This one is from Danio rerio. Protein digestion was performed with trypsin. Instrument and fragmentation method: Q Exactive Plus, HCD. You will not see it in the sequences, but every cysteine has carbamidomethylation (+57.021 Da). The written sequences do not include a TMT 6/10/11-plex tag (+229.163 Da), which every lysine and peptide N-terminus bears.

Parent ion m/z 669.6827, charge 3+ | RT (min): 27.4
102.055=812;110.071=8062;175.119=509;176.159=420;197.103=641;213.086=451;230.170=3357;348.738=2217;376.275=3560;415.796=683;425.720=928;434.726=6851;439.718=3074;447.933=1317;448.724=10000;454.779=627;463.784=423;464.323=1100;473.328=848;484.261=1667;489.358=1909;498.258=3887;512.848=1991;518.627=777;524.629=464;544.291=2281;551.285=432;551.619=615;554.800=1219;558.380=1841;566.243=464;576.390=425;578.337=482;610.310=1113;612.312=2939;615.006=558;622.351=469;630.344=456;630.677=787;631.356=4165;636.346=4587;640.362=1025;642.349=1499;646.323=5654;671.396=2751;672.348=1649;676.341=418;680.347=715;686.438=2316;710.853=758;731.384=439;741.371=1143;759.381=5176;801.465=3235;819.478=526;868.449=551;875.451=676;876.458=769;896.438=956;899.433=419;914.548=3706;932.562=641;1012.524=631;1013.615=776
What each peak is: 376.275 = y1 +K, 489.358 = y2 +L, 899.433 = y5 +DQS[Phospho], 1012.524 = y6 +L, 544.291 = b3 +AQD, 672.348 = b4 +Q, 759.381 = b5 +S, 896.438 = b6 +H, 448.724 = b6^2+, 498.258 = b7^2+ +V, 554.800 = b8^2+ +L, 612.312 = b9^2+ +D, 676.341 = b10^2+ +Q, 558.380 = y3-H3PO4, 686.438 = y4-H3PO4, 801.465 = y5-H3PO4, 914.548 = y6-H3PO4, 1013.615 = y7-H3PO4, 741.371 = b5-H2O, 439.718 = b6-H2O^2+, 710.853 = b11-H3PO4^2+, 731.384 = a5, 868.449 = a6, 110.071 = imm(H), 230.170 = cleaved tag
Peptide candidates: {"AQDQSHVLDQS[Phospho]LK": "99%"}
Calculated mass: 2006.0240 Da
Protein match: Uncharacterized protein C1orf115 homolog (fd59g01, B3DI09)
Protein's organism: Danio rerio
Measured neutral mass: 2006.026 Da
Residues whose order the peaks leave open: A1-D3